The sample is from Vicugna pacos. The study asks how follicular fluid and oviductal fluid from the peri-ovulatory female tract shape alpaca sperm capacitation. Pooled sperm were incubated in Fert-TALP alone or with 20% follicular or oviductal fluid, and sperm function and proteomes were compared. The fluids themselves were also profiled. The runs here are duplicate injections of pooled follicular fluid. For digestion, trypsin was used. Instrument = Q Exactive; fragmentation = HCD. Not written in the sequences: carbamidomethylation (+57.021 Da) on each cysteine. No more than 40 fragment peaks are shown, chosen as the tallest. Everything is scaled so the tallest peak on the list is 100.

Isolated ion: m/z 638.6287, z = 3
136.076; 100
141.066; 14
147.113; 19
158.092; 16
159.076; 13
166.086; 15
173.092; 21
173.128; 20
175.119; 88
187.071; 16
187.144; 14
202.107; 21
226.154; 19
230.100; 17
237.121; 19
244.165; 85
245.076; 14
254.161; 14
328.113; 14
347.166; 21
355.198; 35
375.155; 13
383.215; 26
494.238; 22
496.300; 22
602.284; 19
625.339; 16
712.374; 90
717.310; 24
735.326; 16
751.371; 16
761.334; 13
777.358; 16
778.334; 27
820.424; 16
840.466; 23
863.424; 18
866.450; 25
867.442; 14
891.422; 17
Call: no confident match